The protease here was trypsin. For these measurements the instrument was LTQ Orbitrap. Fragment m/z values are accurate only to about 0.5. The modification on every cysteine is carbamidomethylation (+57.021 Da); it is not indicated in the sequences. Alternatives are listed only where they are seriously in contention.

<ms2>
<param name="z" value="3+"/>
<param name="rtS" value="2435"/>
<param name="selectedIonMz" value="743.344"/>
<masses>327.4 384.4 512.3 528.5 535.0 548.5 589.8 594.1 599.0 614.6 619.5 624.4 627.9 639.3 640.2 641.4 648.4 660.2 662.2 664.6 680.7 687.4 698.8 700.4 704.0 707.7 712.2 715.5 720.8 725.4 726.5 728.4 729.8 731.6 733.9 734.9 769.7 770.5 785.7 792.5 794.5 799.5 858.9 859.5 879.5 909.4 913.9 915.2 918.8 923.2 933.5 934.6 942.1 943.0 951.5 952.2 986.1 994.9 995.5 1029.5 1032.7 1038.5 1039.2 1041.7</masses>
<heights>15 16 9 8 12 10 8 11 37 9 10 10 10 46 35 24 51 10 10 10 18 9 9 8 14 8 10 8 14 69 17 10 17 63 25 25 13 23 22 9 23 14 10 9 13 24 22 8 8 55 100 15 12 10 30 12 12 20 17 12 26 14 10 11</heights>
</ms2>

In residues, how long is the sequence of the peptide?
20 residues long.

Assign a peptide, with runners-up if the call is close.
VAHSDDGVQWTVYEEQGSSK(+6.02), probability 99%

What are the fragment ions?
933.5 (y8); 923.2 (b16++); 648.4 (b12++); 639.3 (b12-H2O++); 599.0 (b11++); 951.5 (b17++); 1032.7 (y9); 794.5 (b14++); 770.5 (y7); 384.4 (y4); 327.4 (y3); 934.6 (y8 isotope); 1038.5 (b19++); 1029.5 (y18++ or b19-H2O++); 548.5 (b10++); 512.3 (y5)

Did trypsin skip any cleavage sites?
Missed cleavages: none.

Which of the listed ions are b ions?
b10, b11, b12, b14, b16, b17 and b19.